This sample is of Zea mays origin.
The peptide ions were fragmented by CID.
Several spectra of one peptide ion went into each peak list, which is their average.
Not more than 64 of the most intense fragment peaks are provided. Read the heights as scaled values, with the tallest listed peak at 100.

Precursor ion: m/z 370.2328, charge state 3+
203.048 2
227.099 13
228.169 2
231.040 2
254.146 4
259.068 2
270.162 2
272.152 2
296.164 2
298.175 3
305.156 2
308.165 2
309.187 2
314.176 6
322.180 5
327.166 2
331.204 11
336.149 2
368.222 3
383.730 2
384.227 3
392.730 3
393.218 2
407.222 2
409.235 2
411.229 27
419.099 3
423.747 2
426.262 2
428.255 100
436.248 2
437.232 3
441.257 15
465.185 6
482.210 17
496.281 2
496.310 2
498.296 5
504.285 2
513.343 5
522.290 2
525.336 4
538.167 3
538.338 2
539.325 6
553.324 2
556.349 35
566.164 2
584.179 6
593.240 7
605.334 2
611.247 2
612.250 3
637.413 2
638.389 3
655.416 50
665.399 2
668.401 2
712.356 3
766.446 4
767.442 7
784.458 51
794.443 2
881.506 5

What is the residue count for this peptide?
Its length is 10 residues.

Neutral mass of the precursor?
A neutral mass of 1107.677 Da follows from (m/z − 1.00728) × 3.

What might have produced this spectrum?
KVPEVKPGVR
Chance of being right: 99%
Other possibilities: none

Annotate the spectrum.
428.255 (y4) | 784.458 (y7) | 655.416 (y6) | 556.349 (y5) | 411.229 (y4-NH3) | 441.257 (y8^2) | 227.099 (internal PE) | 331.204 (y3) | 539.325 (y5-NH3) | 314.176 (y3-NH3) | 881.506 (y8) | 766.446 (y7-H2O) | 254.146 (internal PGV) | 525.336 (a5) | 437.232 (b4-NH3) | 638.389 (y6-NH3) | 392.730 (y7^2) | 228.169 (b2) | 553.324 (b5) | 383.730 (y7-H2O^2) | 270.162 (y5-NH3^2) | 436.248 (b4-H2O)

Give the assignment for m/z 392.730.
The annotation at m/z 392.730 is y7^2, which stands for the last 7 residues (EVKPGVR), charge 2+.